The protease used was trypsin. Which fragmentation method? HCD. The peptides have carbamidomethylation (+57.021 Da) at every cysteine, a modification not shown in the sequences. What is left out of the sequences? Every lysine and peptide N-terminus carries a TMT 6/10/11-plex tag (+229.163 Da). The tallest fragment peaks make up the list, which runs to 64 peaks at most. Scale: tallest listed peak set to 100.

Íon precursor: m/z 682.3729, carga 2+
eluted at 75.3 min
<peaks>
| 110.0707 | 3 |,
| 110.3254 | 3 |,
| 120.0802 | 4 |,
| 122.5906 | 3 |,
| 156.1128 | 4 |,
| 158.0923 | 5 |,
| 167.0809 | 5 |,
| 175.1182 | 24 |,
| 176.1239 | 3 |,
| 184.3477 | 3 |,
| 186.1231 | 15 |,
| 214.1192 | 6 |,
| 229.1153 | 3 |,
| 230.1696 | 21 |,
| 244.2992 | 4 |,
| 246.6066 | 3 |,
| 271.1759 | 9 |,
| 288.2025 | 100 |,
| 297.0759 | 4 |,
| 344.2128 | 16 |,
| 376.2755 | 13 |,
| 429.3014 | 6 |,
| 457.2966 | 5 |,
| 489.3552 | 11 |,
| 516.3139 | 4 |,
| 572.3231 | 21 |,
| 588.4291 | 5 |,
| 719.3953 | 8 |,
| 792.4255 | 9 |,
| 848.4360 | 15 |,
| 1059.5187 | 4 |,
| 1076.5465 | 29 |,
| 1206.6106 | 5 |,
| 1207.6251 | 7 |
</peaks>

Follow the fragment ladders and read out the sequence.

The neutral mass of the precursor (m/z 682.3729, 2+) is 1362.731 Da.

y series, reading in from the C-terminus, initial value water plus a proton (19.018):
y1 175.1182: +156.1004 = R
y2 288.2025: +113.0843 = L/I
y4 516.3139: +228.1114 = a mass that would fit D + L/I, or E + V, or M + P
y6 792.4255: +276.1116 = a mass that would fit E + F
Interval from the last y ion to the full peptide (MH+): 571.31 = a gap (residues unknown)

b series (read from the N-terminus; start 1.007, a proton):
b1 344.2128: +343.2055 = N with the terminal +229.16
b2 457.2966: +113.0838 = L/I
b3 572.3231: +115.0265 = D
b4 719.3953: +147.0722 = F
b5 848.4360: +129.0407 = E
b7 1076.5465: +228.1105 = a mass that would fit D + L/I, or E + V, or M + P
Spacing between the final b ion and MH+ minus water: 269.18 = a mass that would fit L/I + R

These singly charged ions give only part of the sequence: NLDFE(228.1105 Da)LR. Read L as L or I.

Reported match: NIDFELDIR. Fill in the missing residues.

- LD: calculated 228.111, observed 228.1105
The whole peptide comes to 1362.735 Da, against 1362.731 measured.

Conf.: very strong
Labelled peaks:
120.0802  immonium F
158.0923  y(1)-17
175.1182  y(1)
176.1239  y(1) 13C
230.1696  tag ion
271.1759  y(2)-17
288.2025  y(2)
344.2128  b(1)
429.3014  a(2)
457.2966  b(2)
516.3139  y(4)
572.3231  b(3)
719.3953  b(4)
792.4255  y(6)
848.4360  b(5)
1059.5187  b(7)-17
1076.5465  b(7)